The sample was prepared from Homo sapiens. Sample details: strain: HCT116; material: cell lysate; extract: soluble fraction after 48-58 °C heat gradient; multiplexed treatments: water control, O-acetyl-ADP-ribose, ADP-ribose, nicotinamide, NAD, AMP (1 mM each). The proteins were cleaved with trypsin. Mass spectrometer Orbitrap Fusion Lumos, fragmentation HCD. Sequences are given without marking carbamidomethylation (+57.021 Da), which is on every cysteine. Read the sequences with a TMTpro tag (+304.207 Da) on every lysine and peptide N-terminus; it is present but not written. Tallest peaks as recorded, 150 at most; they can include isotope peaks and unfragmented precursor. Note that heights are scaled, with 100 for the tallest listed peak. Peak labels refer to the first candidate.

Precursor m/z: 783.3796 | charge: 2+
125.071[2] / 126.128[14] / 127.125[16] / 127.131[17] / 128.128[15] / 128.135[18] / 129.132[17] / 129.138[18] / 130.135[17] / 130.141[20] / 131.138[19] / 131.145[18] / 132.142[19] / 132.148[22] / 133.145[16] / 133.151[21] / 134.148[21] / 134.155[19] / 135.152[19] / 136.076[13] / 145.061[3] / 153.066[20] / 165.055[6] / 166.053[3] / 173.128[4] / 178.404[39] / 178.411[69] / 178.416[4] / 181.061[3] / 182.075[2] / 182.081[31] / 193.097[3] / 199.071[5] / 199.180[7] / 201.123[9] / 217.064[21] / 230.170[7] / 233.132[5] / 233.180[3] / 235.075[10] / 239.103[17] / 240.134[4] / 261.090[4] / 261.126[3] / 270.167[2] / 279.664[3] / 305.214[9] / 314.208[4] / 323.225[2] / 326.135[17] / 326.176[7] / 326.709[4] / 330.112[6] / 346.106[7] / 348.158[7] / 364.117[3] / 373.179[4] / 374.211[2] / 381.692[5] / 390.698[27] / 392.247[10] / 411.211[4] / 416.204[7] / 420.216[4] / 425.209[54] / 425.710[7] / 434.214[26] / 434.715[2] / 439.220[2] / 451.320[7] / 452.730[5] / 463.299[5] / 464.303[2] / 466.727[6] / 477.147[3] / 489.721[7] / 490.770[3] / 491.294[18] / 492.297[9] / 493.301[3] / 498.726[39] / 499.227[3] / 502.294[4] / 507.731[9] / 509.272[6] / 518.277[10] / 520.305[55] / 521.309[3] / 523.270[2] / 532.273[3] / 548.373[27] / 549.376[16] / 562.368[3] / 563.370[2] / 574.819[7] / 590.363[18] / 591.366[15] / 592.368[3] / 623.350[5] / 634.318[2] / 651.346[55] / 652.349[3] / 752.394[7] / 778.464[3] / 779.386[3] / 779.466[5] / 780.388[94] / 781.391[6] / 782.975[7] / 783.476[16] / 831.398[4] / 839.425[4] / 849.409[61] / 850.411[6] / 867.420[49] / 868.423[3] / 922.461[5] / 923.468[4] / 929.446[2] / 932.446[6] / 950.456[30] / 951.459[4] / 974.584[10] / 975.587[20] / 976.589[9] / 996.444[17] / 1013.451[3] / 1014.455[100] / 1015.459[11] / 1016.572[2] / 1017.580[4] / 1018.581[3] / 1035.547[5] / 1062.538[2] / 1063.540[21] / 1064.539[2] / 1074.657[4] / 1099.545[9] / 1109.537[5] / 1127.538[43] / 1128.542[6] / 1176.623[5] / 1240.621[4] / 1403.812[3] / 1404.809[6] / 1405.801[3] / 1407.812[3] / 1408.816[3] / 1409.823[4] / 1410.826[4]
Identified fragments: {"182.081": "y1", "239.103": "y2", "326.135": "y3", "439.220": "y4", "392.247": "b1", "520.305": "b2", "651.346": "b3", "780.388": "b4", "867.420": "b5", "1014.455": "b6", "1127.538": "b7", "1240.621": "b8", "502.294": "b2-H2O", "634.318": "b3-NH3", "849.409": "b5-H2O", "950.456": "b6-CH4SO", "996.444": "b6-H2O", "1063.540": "b7-CH4SO", "1109.537": "b7-H2O", "1176.623": "b8-CH4SO", "623.350": "a3", "752.394": "a4", "839.425": "a5", "1099.545": "a7", "145.061": "internal-SG", "173.128": "internal-IS-CO", "201.123": "internal-IS", "217.064": "internal-SM[Oxidation]-H2O", "233.132": "internal-M[Oxidation]L-CO", "235.075": "internal-SM[Oxidation]", "261.090": "internal-ME", "261.126": "internal-M[Oxidation]L", "314.208": "internal-LIS", "346.106": "internal-ESM[Oxidation]-H2O", "348.158": "internal-SM[Oxidation]L", "364.117": "internal-ESM[Oxidation]", "374.211": "internal-M[Oxidation]LI", "136.076": "Y immonium", "305.214": "intact tag", "126.128": "reporter ion", "127.125": "reporter ion", "127.131": "reporter ion", "128.128": "reporter ion", "128.135": "reporter ion", "129.132": "reporter ion", "129.138": "reporter ion", "130.135": "reporter ion", "130.141": "reporter ion", "131.138": "reporter ion", "131.145": "reporter ion", "132.142": "reporter ion", "132.148": "reporter ion", "133.145": "reporter ion", "133.151": "reporter ion", "134.148": "reporter ion", "134.155": "reporter ion", "135.152": "reporter ion", "521.309": "b2 iso1", "652.349": "b3 iso1", "781.391": "b4 iso1", "850.411": "b5-H2O iso1", "868.423": "b5 iso1", "951.459": "b6-CH4SO iso1", "1015.459": "b6 iso1", "1064.539": "b7-CH4SO iso1", "1128.542": "b7 iso1"}
Candidate: SQMESM[Oxidation]LISGY [0.99]
Mods: oxidation on M6
Theoretical neutral mass: 1564.7438 Da
Mass error: +0.6 ppm
Protein: T-complex protein 1 subunit alpha (TCP1, P17987)
Location: 204-214
Order taken from the database: none